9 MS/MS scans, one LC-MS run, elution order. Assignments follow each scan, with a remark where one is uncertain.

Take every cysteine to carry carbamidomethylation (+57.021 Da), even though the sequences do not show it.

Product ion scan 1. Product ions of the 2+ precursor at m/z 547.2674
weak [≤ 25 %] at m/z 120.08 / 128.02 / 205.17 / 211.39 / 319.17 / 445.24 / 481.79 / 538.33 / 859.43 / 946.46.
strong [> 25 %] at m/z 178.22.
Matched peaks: 445.24 is y4, 859.43 is y7 +GK[GG]D, 946.46 is y8 +S, 120.08 is imm F
Ranking:
1. FSGK[GG]DPNSK, probability 90%
Mods: a diglycine remnant of ubiquitin on K4
Intensity explained: 26%
Backbone bonds with an ion: 3 of 8
Residues whose order the peaks leave open: G3-D5, P6-K9

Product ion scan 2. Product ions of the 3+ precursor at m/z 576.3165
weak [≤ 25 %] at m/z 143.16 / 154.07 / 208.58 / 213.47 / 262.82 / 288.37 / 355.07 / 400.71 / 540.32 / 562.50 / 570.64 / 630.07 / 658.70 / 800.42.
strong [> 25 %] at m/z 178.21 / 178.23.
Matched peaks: 800.42 is y7, 400.71 is y7++, 570.64 is prec-NH3+++
Ranking:
1. K[GG]LKEDKAPQVDVDK, probability 35%
2. KLKEDK[GG]APQVDVDK, probability 15%
3. KLK[GG]EDKAPQVDVDK, probability 10%

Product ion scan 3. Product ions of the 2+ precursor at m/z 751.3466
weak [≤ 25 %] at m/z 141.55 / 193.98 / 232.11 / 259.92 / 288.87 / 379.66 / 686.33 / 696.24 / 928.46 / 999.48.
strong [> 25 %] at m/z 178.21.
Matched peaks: 686.33 is y6, 928.46 is y7 +K[GG], 999.48 is y8 +A, 232.11 is a2
Ranking:
1. CVQDAK[GG]GGSFYR, probability 90%
Mods: a diglycine remnant of ubiquitin on K6
Intensity explained: 31%
Backbone bonds with an ion: 3 of 11
Residues whose order the peaks leave open: C1-D4, G7-R12

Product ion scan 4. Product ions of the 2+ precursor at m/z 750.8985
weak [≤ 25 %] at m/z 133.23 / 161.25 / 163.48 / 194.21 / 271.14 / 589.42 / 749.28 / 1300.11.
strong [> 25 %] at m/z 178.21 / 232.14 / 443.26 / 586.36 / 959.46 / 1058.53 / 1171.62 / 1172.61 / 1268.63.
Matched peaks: 586.36 is y5, 959.46 is y8 +DEE, 1058.53 is y9 +V, 1171.62 is y10 +L, 443.26 is b3 +SK[GG]L
Ranking:
1. SK[GG]LVDEEPQLTK, probability 90%
Mods: a diglycine remnant of ubiquitin on K2
Intensity explained: 35%
Backbone bonds with an ion: 4 of 11
Residues whose order the peaks leave open: S1-K2, D5-E7, P8-K12

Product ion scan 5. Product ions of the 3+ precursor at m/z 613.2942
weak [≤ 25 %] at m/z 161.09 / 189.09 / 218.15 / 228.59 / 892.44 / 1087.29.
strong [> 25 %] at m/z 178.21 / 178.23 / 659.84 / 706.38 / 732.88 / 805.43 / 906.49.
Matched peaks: 218.15 is y2 +AK, 892.44 is y8, 659.84 is y11++ +PSK[GG]
Ranking:
1. TTDMAPSK[GG]ETEMALAK, probability 60%

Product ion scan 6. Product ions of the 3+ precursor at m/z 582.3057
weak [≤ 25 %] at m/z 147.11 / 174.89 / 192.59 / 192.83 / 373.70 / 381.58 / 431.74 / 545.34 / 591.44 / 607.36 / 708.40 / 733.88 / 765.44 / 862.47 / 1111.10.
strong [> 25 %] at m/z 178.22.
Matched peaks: 545.34 is y5, 708.40 is y6 +Y, 862.47 is y8 +PG, 431.74 is y8++
Ranking:
1. YSIK[GG]YNPGYVLASR, probability 90%
Mods: a diglycine remnant of ubiquitin on K4
Intensity explained: 21%
Backbone bonds with an ion: 3 of 13
Residues whose order the peaks leave open: Y1-N6, P7-G8, V10-R14

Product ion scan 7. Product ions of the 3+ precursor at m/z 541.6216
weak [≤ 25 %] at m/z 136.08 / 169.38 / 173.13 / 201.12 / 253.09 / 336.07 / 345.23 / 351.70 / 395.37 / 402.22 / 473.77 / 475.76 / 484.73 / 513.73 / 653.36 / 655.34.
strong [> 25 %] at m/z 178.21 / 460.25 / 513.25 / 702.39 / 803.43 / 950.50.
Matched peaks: 345.23 is y3 +LGR, 460.25 is y4 +D, 702.39 is y5 +K[GG], 351.70 is y5++, 803.43 is y6 +T, 402.22 is y6++, 950.50 is y7 +F, 475.76 is y7++, 655.34 is b7-H2O, 173.13 is LS-CO internal, 201.12 is LS internal
Ranking:
1. QGLSSSIFTK[GG]DLGR, probability 90%
Mods: a diglycine remnant of ubiquitin on K10
Intensity explained: 51%
Backbone bonds with an ion: 5 of 13
Residues whose order the peaks leave open: Q1-I7, L12-R14

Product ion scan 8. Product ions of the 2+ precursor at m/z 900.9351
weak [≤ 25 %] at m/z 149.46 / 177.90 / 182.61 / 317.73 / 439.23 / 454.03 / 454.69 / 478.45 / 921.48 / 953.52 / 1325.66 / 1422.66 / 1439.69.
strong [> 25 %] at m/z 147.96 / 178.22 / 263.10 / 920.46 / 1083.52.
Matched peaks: 920.46 is y8, 1083.52 is y9 +Y, 1325.66 is y10 +K[GG], 1439.69 is y11 +N, 263.10 is b2 +DF, 1422.66 is y11-NH3
Ranking:
1. DFVNK[GG]YTDLDSELK, probability 90%
Mods: a diglycine remnant of ubiquitin on K5
Intensity explained: 43%
Backbone bonds with an ion: 5 of 13
Residues whose order the peaks leave open: D1-F2, T7-K14

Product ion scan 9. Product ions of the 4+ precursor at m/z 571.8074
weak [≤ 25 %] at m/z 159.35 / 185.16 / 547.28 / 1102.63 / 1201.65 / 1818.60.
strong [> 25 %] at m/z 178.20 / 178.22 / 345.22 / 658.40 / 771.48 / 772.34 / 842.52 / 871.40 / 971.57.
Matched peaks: 345.22 is y3 +GIR, 658.40 is y5 +AK[GG], 771.48 is y6 +I, 842.52 is y7 +A, 971.57 is y8 +E, 1201.65 is y10 +TE, 772.34 is b8, 871.40 is b9 +V
Ranking:
1. NSSHAGAFVIVTEEAIAK[GG]GIR, probability 90%
Mods: a diglycine remnant of ubiquitin on K18
Intensity explained: 59%
Backbone bonds with an ion: 8 of 20
Residues whose order the peaks leave open: N1-F8, I10-V11, T12-E13, A17-K18, G19-R21

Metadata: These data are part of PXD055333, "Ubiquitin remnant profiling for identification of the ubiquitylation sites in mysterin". Taxon: Homo sapiens. Sample details: strain: HEK293T; material: cells; genotype: mysterin RING finger and ATPase mutant (H4014N/K2426A/K2775A) overexpression; extract: K-ε-GG ubiquitin remnant peptide enrichment. Cleavage enzyme: trypsin. Instrument = Orbitrap Fusion Lumos; fragmentation = HCD.